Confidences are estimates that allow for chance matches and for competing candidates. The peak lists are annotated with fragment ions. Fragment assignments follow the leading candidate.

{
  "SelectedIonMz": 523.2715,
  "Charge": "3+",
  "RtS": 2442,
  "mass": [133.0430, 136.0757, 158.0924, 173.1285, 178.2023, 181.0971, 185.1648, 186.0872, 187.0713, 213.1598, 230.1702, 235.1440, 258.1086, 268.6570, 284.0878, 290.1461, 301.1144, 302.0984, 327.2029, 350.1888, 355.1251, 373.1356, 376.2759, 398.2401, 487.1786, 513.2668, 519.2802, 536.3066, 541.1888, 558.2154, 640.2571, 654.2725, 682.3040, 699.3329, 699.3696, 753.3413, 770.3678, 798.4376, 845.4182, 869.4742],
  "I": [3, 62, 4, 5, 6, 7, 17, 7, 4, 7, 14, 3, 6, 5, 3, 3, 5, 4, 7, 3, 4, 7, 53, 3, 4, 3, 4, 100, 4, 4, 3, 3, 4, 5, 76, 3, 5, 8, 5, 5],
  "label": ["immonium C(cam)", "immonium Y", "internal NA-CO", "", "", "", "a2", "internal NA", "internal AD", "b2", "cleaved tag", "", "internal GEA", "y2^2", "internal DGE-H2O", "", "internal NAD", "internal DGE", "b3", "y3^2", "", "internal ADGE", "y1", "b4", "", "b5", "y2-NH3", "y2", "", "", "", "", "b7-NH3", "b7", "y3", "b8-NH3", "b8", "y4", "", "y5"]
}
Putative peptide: LVNADGEAVYC[Carbamidomethyl]K[TMT6plex] 99%
Molecular formula: C65[13C]4H111N16[15N]O22S | Intensity explained: 90% | Backbone bonds with an ion: 9 of 11 | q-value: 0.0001 | Taxon: Mus musculus | Order not fixed by the main ion series: L1-V2, G6-E7

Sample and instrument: Sample origin: Mus musculus. Experimental condition: run type: fraction series; material: liver; genotype: Hlcs floxed; time: 24 h fasted; tmt mix: eGFP-injected control and iCre-injected Hlcs liver knockout; fraction: 19. The enzyme used for digestion was trypsin. The fragmentation method was HCD, and the measurements were made on Orbitrap Fusion Lumos.